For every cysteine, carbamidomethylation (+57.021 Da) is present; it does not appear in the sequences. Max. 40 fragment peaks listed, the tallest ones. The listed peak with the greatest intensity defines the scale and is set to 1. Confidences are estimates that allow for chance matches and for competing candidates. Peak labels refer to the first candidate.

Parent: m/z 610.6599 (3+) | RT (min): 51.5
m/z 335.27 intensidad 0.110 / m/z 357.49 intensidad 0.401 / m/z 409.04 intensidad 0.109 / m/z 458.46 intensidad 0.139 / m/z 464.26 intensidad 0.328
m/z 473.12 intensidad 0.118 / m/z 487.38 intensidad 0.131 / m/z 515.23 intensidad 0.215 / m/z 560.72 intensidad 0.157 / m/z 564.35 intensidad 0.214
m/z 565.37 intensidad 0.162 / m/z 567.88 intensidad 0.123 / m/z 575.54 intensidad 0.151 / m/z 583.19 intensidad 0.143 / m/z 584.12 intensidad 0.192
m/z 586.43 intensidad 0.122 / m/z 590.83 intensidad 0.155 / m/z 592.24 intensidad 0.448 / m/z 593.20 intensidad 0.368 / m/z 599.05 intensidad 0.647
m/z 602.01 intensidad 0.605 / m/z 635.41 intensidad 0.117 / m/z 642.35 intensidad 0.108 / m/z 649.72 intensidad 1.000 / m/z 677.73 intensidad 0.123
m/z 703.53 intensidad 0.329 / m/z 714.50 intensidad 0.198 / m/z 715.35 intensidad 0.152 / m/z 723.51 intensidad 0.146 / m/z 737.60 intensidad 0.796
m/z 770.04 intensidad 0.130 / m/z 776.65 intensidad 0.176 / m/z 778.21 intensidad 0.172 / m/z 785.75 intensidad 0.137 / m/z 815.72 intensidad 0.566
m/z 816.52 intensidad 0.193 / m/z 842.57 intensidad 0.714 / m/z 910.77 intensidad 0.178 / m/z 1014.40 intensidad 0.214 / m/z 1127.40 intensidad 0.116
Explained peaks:
m/z 357.49: y3+ +PLK
m/z 458.46: y4+ +T
m/z 515.23: y5+ +G
m/z 703.53: y7+ +TS
m/z 409.04: y8++ +L
m/z 473.12: y9++ +Q
m/z 1014.40: b9+
m/z 1127.40: b10+ +L
m/z 564.35: b10++
m/z 737.60: b14++
m/z 785.75: b15++ +P
m/z 842.57: b16++ +L
m/z 642.35: y12-H2O++
Rank 1: WASAIEDLQLTSGTPLK, 0.99
Mods: none
Theoretical neutral mass: 1828.9571 Da
Precursor error: +0.4 ppm
Intensity explained: 34%
Backbone bonds with an ion: 8 of 16
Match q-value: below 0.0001
Precursor neutral mass: 1828.958 Da
Residues the ladder does not order: W1-L8, T11-S12

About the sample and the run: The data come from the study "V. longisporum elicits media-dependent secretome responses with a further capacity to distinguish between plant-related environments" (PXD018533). Origin (species): Verticillium longisporum. Sample details: strain: Vl43; material: culture supernatant (exoproteome); medium: simulated xylem medium; time: 4 days in test medium after 4 days pre-culture. Digested with trypsin. The mass spectrometer used was LTQ Orbitrap Velos, with CID as the fragmentation method. Fragment m/z values are accurate only to about 0.5.